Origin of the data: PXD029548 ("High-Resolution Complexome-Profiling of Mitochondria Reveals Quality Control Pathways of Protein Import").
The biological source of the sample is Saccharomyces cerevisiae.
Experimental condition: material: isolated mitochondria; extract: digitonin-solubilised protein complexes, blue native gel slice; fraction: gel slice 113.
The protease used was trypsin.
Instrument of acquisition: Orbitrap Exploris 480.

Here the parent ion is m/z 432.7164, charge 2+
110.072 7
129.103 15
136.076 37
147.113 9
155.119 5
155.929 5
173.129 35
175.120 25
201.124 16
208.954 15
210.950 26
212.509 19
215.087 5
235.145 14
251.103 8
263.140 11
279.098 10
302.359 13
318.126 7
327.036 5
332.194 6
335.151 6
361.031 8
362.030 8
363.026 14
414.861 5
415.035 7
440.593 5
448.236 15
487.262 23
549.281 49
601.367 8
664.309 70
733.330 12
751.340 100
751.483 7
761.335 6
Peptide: LSDTLC(+57.02)R
Probability: 0.99
Could also be: nothing close
Modifications: carbamidomethylation on C6
Molecular formula: C34H61N11O13S
Calculated monoisotopic mass: 863.4171 Da
Precursor mass error: +1.3 ppm
Matched intensity: 53%
Bonds covered: 6 of 6
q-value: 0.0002
Taxon: Saccharomyces cerevisiae
Observed mass: 863.418 Da
Fragment ions:
- 751.340: y6
- 664.309: y5
- 549.281: y4
- 173.129: a2
- 175.120: y1
- 201.124: b2
- 448.236: y3
- 733.330: y6-H2O
- 318.126: y2-NH3
- 335.151: y2